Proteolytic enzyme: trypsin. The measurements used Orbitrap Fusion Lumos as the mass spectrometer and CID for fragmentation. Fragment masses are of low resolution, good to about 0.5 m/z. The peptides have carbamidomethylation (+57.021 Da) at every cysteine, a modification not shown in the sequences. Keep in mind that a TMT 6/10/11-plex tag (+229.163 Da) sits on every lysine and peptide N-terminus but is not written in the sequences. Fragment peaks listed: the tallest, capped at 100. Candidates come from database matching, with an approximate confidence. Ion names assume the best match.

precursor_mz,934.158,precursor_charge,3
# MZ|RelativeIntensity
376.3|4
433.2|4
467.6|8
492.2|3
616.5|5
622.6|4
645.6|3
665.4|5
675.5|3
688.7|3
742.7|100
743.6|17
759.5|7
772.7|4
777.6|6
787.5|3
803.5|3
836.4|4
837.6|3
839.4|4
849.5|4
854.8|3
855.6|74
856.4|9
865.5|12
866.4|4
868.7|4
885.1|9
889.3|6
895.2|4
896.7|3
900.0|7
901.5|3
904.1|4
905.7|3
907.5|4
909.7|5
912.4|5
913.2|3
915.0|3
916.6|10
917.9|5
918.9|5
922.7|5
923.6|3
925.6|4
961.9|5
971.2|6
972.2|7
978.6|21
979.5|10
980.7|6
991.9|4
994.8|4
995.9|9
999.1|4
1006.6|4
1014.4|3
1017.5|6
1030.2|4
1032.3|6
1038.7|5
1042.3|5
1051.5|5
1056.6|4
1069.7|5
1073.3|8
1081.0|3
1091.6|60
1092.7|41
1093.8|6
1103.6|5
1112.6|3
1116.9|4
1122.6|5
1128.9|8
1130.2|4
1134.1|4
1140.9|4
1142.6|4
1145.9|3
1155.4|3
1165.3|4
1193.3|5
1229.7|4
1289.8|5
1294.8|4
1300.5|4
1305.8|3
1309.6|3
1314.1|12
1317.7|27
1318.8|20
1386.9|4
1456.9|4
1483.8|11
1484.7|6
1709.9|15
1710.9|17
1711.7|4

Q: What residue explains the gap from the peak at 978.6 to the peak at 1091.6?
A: Gap 113.0: leucine or isoleucine (L/I), residue mass 113.1.

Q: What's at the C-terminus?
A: Arginine [R].

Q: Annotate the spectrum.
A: 836.4 = y7, 1103.6 = y10, 1483.8 = y14, 742.7 = y14 2+, 1709.9 = y16, 855.6 = y16 2+, 492.2 = b2, 865.5 = b5, 978.6 = b6, 1091.6 = b7, 1317.7 = b9, 849.5 = b13 2+, 1314.1 = b22 2+, 665.4 = y5-NH3, 916.6 = y8-NH3, 866.4 = b5 isotope, 979.5 = b6 isotope, 1092.7 = b7 isotope, 1318.8 = b9 isotope, 1484.7 = y14 isotope, 1710.9 = y16 isotope

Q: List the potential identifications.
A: DFPFELIPEPPEGGLPGPWALHR
Estimated confidence: very strong

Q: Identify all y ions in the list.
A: y7, y10, y14 and y16.

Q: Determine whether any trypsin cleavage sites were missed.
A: No, none.